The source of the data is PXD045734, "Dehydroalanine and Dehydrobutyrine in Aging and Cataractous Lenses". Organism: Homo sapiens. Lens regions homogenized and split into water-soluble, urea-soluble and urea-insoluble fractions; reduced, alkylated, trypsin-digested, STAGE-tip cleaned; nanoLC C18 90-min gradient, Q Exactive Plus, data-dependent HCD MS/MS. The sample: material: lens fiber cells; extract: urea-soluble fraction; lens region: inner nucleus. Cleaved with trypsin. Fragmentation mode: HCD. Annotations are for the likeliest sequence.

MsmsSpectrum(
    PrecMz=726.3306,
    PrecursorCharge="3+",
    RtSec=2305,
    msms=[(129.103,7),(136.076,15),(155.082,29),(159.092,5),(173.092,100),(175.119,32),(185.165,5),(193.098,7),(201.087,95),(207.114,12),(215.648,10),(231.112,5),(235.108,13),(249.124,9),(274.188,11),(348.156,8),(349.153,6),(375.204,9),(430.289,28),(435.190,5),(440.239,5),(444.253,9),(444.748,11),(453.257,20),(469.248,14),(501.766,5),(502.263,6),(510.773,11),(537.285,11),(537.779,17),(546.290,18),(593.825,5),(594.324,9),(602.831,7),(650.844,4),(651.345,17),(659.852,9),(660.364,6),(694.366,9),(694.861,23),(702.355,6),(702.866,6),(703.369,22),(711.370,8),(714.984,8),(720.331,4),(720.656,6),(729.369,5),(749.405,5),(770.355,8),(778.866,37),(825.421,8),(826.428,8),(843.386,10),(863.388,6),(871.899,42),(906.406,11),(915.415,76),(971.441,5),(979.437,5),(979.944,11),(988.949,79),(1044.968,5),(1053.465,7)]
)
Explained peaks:
175.119,y1
274.188,y2
430.289,y3
215.648,y3^2
749.405,y6
375.204,y6^2
453.257,y7^2
510.773,y8^2
546.290,y9^2
602.831,y10^2
659.852,y11^2
703.369,y12^2
778.866,y13^2
843.386,y14^2
871.899,y15^2
915.415,y16^2
988.949,y17^2
1053.465,y18^2
201.087,b2
348.156,b3
435.190,b4
444.253,y7-H2O^2
444.748,y7-NH3^2
501.766,y8-H2O^2
537.285,y9-H2O^2
537.779,y9-NH3^2
593.825,y10-H2O^2
594.324,y10-NH3^2
650.844,y11-H2O^2
651.345,y11-NH3^2
694.366,y12-H2O^2
694.861,y12-NH3^2
770.355,y13-NH3^2
863.388,y15-NH3^2
906.406,y16-H2O^2
979.944,y17-H2O^2
173.092,a2
720.331,precursor-H2O^3
720.656,precursor-NH3^3
207.114,internal-FS-CO
235.108,internal-FS
502.263,y8-H2O^2 isotope
Possible peptides:
* AEFSGEC(triox)SNLADRGFDRVR (0.90)
Mods: trioxidation on C7; Monoisotopic mass: 2175.9603 Da; Error: +4.4 ppm; Matched intensity: 83%; Cleavages seen: 16 of 18; Taxon: Homo sapiens; Neutral mass: 2175.970 Da